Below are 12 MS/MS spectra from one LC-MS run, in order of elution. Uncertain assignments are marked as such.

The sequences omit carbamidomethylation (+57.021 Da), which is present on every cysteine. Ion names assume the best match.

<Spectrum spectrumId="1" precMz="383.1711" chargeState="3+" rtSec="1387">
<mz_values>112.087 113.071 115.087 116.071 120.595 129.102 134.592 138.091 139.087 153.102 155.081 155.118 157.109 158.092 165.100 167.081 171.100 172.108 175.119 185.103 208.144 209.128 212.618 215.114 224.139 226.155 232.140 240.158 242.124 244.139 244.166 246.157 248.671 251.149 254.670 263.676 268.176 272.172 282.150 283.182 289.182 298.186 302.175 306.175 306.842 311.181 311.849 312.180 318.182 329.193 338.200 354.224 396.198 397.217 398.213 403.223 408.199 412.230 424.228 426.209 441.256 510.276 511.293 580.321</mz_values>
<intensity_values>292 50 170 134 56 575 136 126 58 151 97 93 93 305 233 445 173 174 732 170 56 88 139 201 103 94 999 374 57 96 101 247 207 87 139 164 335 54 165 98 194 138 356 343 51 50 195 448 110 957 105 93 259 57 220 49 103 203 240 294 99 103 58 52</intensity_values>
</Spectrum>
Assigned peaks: 175.119 y1 +R | 232.140 y2 +G | 329.193 y3 +P | 165.100 y3²⁺ | 157.109 y1-H2O | 158.092 y1-NH3 | 215.114 y2-NH3 | 311.181 y3-H2O | 398.213 y4-H3PO4 | 511.293 y5-H3PO4 | 268.176 b2-NH3 | 134.592 b2-NH3²⁺ | 354.224 b3-H2O | 441.256 b4-H3PO4 | 112.087 Imm-R-NH3
Assignment: KRSS(+79.97)LS(+79.97)PGR
Confidence: 0.50
Not ruled out: KRS(+79.97)SLS(+79.97)PGR 0.45
Localization is not certain.
Protein match: Probable ATP-dependent RNA helicase DDX23 (DDX23, Q9BUQ8) | Precursor neutral mass: 1146.491 Da

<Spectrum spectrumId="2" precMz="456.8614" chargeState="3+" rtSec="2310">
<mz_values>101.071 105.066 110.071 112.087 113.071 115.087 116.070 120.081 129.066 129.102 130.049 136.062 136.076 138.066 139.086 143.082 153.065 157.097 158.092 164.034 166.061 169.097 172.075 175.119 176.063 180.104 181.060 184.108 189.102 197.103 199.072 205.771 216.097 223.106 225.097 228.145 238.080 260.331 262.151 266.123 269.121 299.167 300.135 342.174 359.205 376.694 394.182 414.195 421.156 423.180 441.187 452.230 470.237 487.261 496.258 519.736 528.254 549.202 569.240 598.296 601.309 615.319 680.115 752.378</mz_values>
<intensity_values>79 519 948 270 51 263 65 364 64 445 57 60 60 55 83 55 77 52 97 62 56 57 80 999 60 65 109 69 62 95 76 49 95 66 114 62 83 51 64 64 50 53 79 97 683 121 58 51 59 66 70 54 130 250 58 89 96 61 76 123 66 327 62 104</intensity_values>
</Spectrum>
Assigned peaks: 175.119 y1 +R | 262.151 y2 +S | 359.205 y3 +P | 180.104 y3²⁺ | 487.261 y4 +Q | 615.319 y5 +Q | 752.378 y6 +H | 376.694 y6²⁺ | 216.097 b2 +SQ | 158.092 y1-NH3 | 342.174 y3-NH3 | 470.237 y4-NH3 | 598.296 y5-NH3 | 528.254 y9-H3PO4²⁺ | 199.072 b2-NH3 | 197.103 internal-SH-CO | 225.097 internal-SH | 266.123 internal-HQ | 394.182 internal-HQQ | 101.071 Imm-Q | 110.071 Imm-H | 112.087 Imm-R-NH3 | 120.081 Imm-F
Assignment: SQS(+79.97)FSHQQPSR
Confidence: 0.85
Not ruled out: SQSFS(+79.97)HQQPSR 0.15
Localization is not certain.
Protein match: Trafficking protein particle complex subunit 14 (TRAPPC14, Q8WVR3) | Precursor neutral mass: 1367.562 Da

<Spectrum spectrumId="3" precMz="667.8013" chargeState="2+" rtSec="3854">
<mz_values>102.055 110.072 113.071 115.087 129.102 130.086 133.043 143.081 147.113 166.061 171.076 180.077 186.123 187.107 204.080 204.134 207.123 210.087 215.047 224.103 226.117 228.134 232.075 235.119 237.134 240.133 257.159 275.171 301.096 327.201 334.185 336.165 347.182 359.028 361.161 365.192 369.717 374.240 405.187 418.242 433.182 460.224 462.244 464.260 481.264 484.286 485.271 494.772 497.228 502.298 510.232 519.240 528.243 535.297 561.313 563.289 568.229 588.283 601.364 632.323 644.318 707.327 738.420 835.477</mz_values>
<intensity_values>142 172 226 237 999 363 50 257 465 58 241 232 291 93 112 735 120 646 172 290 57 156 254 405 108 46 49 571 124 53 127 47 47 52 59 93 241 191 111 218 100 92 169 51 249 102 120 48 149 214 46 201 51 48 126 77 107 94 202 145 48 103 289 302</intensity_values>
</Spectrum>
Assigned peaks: 147.113 y1 +K | 204.134 y2 +G | 275.171 y3 +A | 374.240 y4 +V | 502.298 y5 +Q | 601.364 y6 +V | 738.420 y7 +H | 369.717 y7²⁺ | 835.477 y8 +P | 418.242 y8²⁺ | 232.075 b2 +AC | 129.102 y1-H2O | 130.086 y1-NH3 | 186.123 y2-H2O | 187.107 y2-NH3 | 257.159 y3-H2O | 485.271 y5-NH3 | 301.096 b3-H3PO4 | 204.080 a2 | 228.134 internal-VAG | 327.201 internal-VQV | 334.185 internal-PHV | 336.165 internal-TPH | 365.192 internal-HVQ | 462.244 internal-PHVQ | 464.260 internal-HVQV | 561.313 internal-PHVQV | 110.072 Imm-H | 133.043 Imm-C(cam)
Assignment: ACS(+79.97)TPHVQVAGK
Confidence: 0.55
Not ruled out: ACST(+79.97)PHVQVAGK 0.40
Localization is not certain.
Protein match: Rho GTPase-activating protein 6 (ARHGAP6, O43182) | Precursor neutral mass: 1333.588 Da

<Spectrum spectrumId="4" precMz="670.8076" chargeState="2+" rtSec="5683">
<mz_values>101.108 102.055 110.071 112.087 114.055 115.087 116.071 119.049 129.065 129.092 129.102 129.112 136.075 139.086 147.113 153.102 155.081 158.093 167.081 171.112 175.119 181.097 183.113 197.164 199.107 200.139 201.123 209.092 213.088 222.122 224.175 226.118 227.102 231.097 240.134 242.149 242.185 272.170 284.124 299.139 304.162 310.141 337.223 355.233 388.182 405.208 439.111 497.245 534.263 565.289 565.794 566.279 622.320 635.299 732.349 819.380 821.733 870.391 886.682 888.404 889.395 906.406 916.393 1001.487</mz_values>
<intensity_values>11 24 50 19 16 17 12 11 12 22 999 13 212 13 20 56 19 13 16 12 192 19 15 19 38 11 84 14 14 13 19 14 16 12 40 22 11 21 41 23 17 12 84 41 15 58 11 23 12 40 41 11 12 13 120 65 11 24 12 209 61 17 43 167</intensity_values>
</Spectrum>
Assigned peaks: 175.119 y1 +R | 304.162 y2 +E | 405.208 y3 +T | 635.299 y5 +TE | 732.349 y6 +P | 819.380 y7 +S | 114.055 b1 +(+42.01)-A | 242.149 b2 +K | 355.233 b3 +I | 158.093 y1-NH3 | 388.182 y3-NH3 | 888.404 y8-H3PO4 | 1001.487 y9-H3PO4 | 565.289 y10-H3PO4²⁺ | 337.223 b3-H2O | 101.108 Imm-K | 102.055 Imm-E | 112.087 Imm-R-NH3 | 129.112 Imm-R | 565.794 y10-H3PO4²⁺ 13C
Assignment: (+42.01)-AKIS(+79.97)SPTETER
Confidence: 0.95
Protein match: Protein S100-A11 (S100A11, P31949) | Precursor neutral mass: 1339.601 Da

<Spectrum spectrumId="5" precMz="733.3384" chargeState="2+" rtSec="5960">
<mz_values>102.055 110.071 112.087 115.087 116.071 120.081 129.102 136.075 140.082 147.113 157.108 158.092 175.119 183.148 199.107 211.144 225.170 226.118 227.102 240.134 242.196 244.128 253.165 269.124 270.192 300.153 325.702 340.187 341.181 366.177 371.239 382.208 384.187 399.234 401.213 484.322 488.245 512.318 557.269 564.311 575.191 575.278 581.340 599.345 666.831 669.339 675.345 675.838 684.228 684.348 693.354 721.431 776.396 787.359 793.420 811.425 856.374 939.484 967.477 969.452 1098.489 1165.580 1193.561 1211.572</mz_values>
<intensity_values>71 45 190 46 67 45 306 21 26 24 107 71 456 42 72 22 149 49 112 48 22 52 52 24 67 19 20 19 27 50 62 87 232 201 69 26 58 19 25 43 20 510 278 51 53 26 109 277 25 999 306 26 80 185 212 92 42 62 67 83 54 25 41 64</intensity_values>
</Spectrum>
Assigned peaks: 175.119 y1 +R | 401.213 y3 +PE | 488.245 y4 +S | 575.278 y5 +S | 787.359 y7 +PD | 270.192 b2 +RL | 399.234 b3 +E | 512.318 b4 +I | 157.108 y1-H2O | 158.092 y1-NH3 | 384.187 y3-NH3 | 557.269 y5-H2O | 856.374 y8-H3PO4 | 253.165 b2-NH3 | 382.208 b3-NH3 | 581.340 b5-H3PO4 | 793.420 b7-H3PO4 | 967.477 b9-H3PO4 | 242.196 a2 | 371.239 a3 | 484.322 a4 | 684.348 parent-H3PO4²⁺ | 199.107 internal-PE-CO | 227.102 internal-PE | 102.055 Imm-E | 112.087 Imm-R-NH3
Assignment: RLEIS(+79.97)PDSSPER
Confidence: 0.99
Protein match: Plakophilin-2 (PKP2, Q99959) | Precursor neutral mass: 1464.662 Da

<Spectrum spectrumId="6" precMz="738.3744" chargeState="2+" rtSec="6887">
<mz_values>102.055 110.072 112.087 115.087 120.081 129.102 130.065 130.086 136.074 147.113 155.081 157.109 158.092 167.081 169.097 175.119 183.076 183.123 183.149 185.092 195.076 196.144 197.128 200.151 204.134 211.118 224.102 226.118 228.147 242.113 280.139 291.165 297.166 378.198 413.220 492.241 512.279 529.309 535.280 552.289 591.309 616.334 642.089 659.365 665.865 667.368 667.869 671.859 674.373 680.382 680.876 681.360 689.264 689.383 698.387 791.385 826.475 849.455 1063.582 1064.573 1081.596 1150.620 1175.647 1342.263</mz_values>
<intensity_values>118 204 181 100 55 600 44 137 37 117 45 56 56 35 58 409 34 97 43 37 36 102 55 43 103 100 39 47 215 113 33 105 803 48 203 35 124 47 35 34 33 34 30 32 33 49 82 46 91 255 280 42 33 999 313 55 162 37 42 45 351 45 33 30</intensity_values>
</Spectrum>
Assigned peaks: 175.119 y1 +R | 529.309 y5 | 616.334 y6 +S | 826.475 y8 +PL | 1081.596 y11 +PGT | 228.147 b2 +RA | 157.109 y1-H2O | 158.092 y1-NH3 | 512.279 y5-NH3 | 1063.582 y11-H2O | 1064.573 y11-NH3 | 1150.620 y12-H3PO4 | 211.118 b2-NH3 | 297.166 b3-H3PO4 | 552.289 b6-H3PO4 | 849.455 b9-H3PO4 | 200.151 a2 | 689.383 parent-H3PO4²⁺ | 155.081 internal-PG | 167.081 internal-SP-H2O | 185.092 internal-SP | 224.102 internal-SPG-H2O | 242.113 internal-SPG | 112.087 Imm-R-NH3
Assignment: RAS(+79.97)PGTPLSPGSLR
Confidence: 0.90
Protein match: Solute carrier organic anion transporter family member 4A1 (SLCO4A1, Q96BD0) | Precursor neutral mass: 1474.734 Da

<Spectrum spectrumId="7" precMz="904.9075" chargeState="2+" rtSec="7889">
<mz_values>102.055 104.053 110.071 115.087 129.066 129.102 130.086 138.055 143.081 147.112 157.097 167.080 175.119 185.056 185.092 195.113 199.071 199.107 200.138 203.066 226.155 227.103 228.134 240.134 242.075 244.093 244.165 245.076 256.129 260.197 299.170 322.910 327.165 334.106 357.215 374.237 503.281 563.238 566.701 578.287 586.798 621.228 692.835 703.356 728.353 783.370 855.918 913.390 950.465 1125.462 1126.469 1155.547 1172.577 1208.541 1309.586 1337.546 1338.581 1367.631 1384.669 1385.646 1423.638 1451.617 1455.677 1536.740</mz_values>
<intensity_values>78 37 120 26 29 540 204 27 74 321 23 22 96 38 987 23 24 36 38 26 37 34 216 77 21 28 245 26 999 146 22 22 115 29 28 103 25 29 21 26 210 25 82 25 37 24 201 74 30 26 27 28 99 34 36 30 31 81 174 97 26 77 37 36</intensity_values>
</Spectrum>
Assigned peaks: 147.112 y1 +K | 260.197 y2 +L | 374.237 y3 +N | 503.281 y4 +E | 185.092 b2 +(+42.01)-AA | 256.129 b3 +A | 327.165 b4 +A | 129.102 y1-H2O | 130.086 y1-NH3 | 357.215 y3-NH3 | 1172.577 y10-H3PO4 | 586.798 y10-H3PO4²⁺ | 1384.669 y12-H3PO4 | 692.835 y12-H3PO4²⁺ | 728.353 y13-H3PO4²⁺ | 167.080 b2-H2O | 950.465 b10-H3PO4 | 1208.541 b12-H3PO4 | 157.097 a2 | 228.134 a3 | 299.170 a4 | 855.918 parent-H3PO4²⁺ | 115.087 internal-AA-CO | 143.081 internal-AA | 185.056 internal-DS-H2O | 203.066 internal-DS | 240.134 internal-AAP | 244.093 internal-EN | 102.055 Imm-E
Assignment: (+42.01)-AAAAPDSRVS(+79.97)EEENLK
Confidence: 0.50
Not ruled out: (+42.01)-AAAAPDS(+79.97)RVSEEENLK 0.50
Localization is not certain.
Protein match: RRP15-like protein (RRP15, Q9Y3B9) | Precursor neutral mass: 1807.800 Da

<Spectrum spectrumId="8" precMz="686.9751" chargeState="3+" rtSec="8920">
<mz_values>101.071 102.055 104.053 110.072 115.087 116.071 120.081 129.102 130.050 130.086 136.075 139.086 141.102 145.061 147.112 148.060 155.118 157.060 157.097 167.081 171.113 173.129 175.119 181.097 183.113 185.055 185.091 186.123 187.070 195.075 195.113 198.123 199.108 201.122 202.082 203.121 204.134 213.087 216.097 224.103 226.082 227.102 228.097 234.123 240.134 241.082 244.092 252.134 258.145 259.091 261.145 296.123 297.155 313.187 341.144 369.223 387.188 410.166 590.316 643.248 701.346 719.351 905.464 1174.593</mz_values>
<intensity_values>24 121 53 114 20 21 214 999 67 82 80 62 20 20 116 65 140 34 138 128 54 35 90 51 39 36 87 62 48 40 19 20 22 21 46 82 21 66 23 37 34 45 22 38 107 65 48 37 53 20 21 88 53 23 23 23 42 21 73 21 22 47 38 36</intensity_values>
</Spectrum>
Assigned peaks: 147.112 y1 +K | 590.316 y5 | 719.351 y6 +E | 905.464 y8 +SV | 1174.593 y11 +PTA | 129.102 y1-H2O | 130.086 y1-NH3 | 258.145 y2-H2O | 387.188 y3-H2O | 701.346 y6-H2O | 203.121 a2 | 102.055 Imm-E | 104.053 Imm-M | 120.081 Imm-F
Assignment: VMS(+79.97)PENFPTASVEGKEEK
Confidence: 0.85
Not ruled out: other 0.15
Protein match: Chromodomain-helicase-DNA-binding protein 9 (CHD9, Q3L8U1) | Precursor neutral mass: 2057.903 Da

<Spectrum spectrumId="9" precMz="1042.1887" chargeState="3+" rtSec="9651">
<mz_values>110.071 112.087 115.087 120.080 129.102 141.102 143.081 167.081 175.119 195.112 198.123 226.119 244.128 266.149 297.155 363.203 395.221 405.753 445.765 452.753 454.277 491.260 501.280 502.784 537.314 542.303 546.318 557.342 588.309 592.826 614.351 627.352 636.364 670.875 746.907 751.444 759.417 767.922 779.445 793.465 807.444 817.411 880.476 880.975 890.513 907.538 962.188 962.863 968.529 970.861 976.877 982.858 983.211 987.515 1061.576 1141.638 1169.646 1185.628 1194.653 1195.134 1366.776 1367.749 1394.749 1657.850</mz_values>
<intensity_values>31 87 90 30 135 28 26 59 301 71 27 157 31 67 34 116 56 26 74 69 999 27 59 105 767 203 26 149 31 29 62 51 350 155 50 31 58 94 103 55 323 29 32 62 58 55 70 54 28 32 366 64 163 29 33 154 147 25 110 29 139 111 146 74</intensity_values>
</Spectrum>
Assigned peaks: 175.119 y1 +R | 557.342 y5 | 405.753 y7²⁺ +PR | 907.538 y8 +P | 454.277 y8²⁺ | 143.081 b2 +AA | 244.128 b3 +T | 542.303 b6 +AAR | 807.444 b9 +PPA | 452.753 b10²⁺ +P | 501.280 b11²⁺ +P | 1169.646 b13 +PA | 1394.749 b15 +PQ | 793.465 y7-NH3 | 890.513 y8-NH3 | 445.765 y8-NH3²⁺ | 537.314 y10-H3PO4²⁺ | 636.364 y12-H3PO4²⁺ | 226.119 b3-H2O | 297.155 b4-H2O | 395.221 b9-H2O²⁺ | 115.087 a2 | 1141.638 a13 | 195.112 internal-PP | 266.149 internal-PPA | 363.203 internal-PPAP | 491.260 internal-PPAPQ | 588.309 internal-PPPAPQ | 112.087 Imm-R-NH3
Assignment: AATAARPPAPPPAPQPPS(+79.97)PTPS(+79.97)PPRPTLAR
Confidence: 0.65
Not ruled out: AATAARPPAPPPAPQPPS(+79.97)PT(+79.97)PSPPRPTLAR 0.20; other 0.15
Localization is not certain.
Protein match: Proline-rich AKT1 substrate 1 (AKT1S1, Q96B36) | Precursor neutral mass: 3123.544 Da

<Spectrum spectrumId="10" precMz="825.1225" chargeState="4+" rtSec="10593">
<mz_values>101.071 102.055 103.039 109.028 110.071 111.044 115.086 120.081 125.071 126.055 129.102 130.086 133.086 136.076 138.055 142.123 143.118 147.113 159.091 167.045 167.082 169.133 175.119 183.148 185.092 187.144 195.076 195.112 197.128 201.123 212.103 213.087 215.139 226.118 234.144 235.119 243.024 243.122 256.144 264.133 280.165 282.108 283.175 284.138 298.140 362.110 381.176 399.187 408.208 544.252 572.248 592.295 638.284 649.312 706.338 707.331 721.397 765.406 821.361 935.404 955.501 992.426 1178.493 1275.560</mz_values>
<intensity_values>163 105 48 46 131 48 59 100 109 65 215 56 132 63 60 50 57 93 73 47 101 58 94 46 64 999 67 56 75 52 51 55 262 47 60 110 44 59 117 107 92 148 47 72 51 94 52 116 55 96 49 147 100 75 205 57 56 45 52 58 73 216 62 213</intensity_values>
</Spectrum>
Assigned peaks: 147.113 y1 +K | 234.144 y2 +S | 408.208 y4 +SS | 592.295 y6 +PS | 649.312 y7 +G | 706.338 y8 +G | 821.361 y9 +D | 935.404 y10 +N | 992.426 y11 +G | 1178.493 y12 +W | 1275.560 y13 +P | 638.284 y13²⁺ | 215.139 b2 +TL | 707.331 b20³⁺ | 129.102 y1-H2O | 130.086 y1-NH3 | 197.128 b2-H2O | 399.187 b4-H3PO4 | 187.144 a2 | 167.082 internal-PS-H2O | 185.092 internal-PS | 195.112 internal-PP | 212.103 internal-PN | 213.087 internal-DP | 235.119 internal-PH | 256.144 internal-PW-CO | 284.138 internal-PW | 362.110 internal-PPS(+79.97) | 572.248 internal-PPS(+79.97)PL | 110.071 Imm-H | 159.091 Imm-W
Assignment: TLS(+79.97)DPPS(+79.97)PLPHGPPNKGAVPWGNDGGPSSSSK
Confidence: 0.85
Not ruled out: other 0.15
Protein match: Arf-GAP with SH3 domain, ANK repeat and PH domain-containing protein 1 (ASAP1, Q9ULH1) | Precursor neutral mass: 3296.461 Da

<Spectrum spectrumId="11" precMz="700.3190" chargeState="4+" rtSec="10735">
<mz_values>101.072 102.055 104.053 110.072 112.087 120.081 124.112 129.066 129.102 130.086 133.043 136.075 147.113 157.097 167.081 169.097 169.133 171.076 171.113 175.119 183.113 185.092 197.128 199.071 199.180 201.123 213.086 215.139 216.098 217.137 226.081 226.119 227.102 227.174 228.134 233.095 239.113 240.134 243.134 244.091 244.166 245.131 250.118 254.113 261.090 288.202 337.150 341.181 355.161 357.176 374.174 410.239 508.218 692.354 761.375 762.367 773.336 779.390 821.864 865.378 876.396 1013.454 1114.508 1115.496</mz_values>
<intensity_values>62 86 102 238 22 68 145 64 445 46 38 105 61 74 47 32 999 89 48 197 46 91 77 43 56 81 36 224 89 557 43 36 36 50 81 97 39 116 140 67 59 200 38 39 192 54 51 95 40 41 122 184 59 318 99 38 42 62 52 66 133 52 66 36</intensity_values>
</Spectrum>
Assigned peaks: 175.119 y1 +R | 288.202 y2 +L | 692.354 y5 +PFC | 245.131 b2 +LM | 374.174 b3 +E | 761.375 y6-H3PO4 | 876.396 y7-H3PO4 | 1013.454 y8-H3PO4 | 1114.508 y9-H3PO4 | 773.336 y13-H3PO4²⁺ | 821.864 y14-H3PO4²⁺ | 865.378 y15-H3PO4²⁺ | 217.137 a2 | 357.176 internal-LNE | 101.072 Imm-Q | 102.055 Imm-E | 104.053 Imm-M | 110.072 Imm-H | 112.087 Imm-R-NH3 | 120.081 Imm-F | 133.043 Imm-C(cam)
Assignment: LMELLNEKSPSSQETHDS(+79.97)PFCLR
Confidence: 0.98
Protein match: DEP domain-containing mTOR-interacting protein (DEPTOR, Q8TB45) | Precursor neutral mass: 2797.247 Da

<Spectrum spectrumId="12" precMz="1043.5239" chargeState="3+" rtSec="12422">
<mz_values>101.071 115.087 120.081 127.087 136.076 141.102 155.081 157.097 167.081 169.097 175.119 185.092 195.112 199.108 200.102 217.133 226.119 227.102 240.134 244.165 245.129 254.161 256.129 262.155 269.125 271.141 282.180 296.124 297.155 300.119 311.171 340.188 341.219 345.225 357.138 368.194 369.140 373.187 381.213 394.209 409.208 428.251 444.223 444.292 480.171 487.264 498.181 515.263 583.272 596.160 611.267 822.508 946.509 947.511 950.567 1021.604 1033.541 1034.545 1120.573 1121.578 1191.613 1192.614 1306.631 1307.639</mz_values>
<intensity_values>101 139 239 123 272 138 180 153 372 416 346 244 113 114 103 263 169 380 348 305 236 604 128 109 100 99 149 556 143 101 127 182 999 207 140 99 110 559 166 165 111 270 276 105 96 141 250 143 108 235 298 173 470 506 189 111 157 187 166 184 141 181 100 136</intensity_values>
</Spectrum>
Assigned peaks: 244.165 y2 +PK | 341.219 y3 +P | 428.251 y4 +S | 822.508 y8 | 950.567 y10 +GA | 1021.604 y11 +A | 254.161 b2 +RP | 200.102 internal-AAG | 226.119 internal-GAP | 240.134 internal-PAA | 271.141 internal-AAAG | 282.180 internal-PAL | 297.155 internal-AGAP | 311.171 internal-PAAA | 120.081 Imm-F | 136.076 Imm-Y
Assignment: RPSYSSSLFGYS(+79.97)PAAATAAAAAGAPALLSPPK
Confidence: 0.25
Not ruled out: RPSYSSSLFGY(+79.97)SPAAATAAAAAGAPALLSPPK 0.20; other 0.55
Localization is not certain.
Precursor neutral mass: 3127.550 Da

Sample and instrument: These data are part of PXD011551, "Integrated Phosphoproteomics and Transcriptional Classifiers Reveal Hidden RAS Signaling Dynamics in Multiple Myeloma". Sample from Homo sapiens. Experimental condition: health: multiple myeloma; strain: MM.1S; extract: phosphopeptide enrichment (Fe3+-IMAC). Protease for the digest: trypsin. For these measurements the instrument was Q Exactive Plus and fragmentation was done by HCD.